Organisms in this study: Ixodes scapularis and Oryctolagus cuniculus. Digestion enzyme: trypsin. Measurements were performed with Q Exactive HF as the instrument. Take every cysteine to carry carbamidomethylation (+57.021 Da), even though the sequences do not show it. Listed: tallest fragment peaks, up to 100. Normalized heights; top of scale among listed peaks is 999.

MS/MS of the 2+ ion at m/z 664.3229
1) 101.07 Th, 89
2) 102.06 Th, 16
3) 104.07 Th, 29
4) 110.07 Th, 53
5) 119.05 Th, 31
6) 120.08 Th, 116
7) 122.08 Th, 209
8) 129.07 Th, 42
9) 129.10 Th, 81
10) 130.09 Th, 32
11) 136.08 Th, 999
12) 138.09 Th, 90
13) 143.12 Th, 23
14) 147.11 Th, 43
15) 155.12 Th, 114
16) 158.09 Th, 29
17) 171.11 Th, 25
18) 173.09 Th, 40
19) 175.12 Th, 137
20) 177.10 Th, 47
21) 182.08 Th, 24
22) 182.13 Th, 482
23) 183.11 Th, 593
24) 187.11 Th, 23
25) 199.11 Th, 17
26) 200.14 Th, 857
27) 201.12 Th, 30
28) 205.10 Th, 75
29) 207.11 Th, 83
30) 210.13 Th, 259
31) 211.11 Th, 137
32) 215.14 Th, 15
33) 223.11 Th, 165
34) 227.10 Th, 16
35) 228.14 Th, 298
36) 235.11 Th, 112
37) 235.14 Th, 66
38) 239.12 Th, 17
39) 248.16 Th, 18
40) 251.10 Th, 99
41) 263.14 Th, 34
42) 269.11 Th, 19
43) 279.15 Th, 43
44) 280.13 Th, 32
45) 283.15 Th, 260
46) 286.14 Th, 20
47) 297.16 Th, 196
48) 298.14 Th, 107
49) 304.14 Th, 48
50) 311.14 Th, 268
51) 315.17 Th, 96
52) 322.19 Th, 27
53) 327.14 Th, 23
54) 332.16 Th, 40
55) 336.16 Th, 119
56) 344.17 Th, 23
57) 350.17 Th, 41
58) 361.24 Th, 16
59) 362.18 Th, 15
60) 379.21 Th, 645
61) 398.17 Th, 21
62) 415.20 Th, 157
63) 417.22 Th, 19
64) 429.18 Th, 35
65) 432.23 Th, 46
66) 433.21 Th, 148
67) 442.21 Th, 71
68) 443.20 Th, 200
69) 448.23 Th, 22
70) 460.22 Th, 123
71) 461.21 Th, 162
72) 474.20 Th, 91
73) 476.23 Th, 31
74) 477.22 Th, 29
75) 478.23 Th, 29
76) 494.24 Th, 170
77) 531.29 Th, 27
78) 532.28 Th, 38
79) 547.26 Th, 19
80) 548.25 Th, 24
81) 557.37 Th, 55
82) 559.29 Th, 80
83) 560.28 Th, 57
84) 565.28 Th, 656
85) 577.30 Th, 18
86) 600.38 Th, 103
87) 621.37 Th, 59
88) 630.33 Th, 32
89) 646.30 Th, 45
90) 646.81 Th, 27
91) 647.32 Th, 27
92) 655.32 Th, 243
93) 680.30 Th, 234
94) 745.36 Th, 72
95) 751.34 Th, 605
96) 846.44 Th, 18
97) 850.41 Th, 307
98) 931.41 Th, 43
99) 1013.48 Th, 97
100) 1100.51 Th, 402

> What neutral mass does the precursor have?
1326.631 Da, calculated as (m/z − 1.00728) × 2.

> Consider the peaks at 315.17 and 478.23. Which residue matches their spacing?
The spacing of 163.06 matches tyrosine (Y), whose residue mass is 163.06.

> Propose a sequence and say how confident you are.
QVSYVADAN[+0.9840]GFR (prob. 99%)

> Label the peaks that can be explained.
Y immonium 136.08 | a2 200.14 | y5 565.28 | y3 379.21 | y7 751.34 | y10 1100.51 | y8 850.41 | b2 228.14 | b2-18 210.13 | precursor-18(2+) 655.32 | y6 680.30 | b3-18 297.16 | y4 494.24 | int(SY-28) 223.11 | b4-17 461.21 | y1 175.12 | b2-17 211.11 | b4-18 460.22 | F immonium 120.08 | b3-17 298.14 | int(SY) 251.10 | y9 1013.48 | b3 315.17 | a1 101.07 | b5-18 559.29 | int(GF) 205.10 | b7-18 745.36 | int(YV-28) 235.14 | b5-17 560.28 | int(GF-28) 177.10 | b9-18 931.41 | int(VSY) 350.17 | int(VSY-18) 332.16 | int(YV) 263.14 | b6-18 630.33 | y4-18 476.23 | b4 478.23 | y1-17 158.09 | y4-17 477.22 | y2 322.19 | int(VA) 171.11 | y5-17 548.25 | int(VA-28) 143.12 | int(VS) 187.11 | int(VAD) 286.14 | b5 577.30 | y3-17 362.18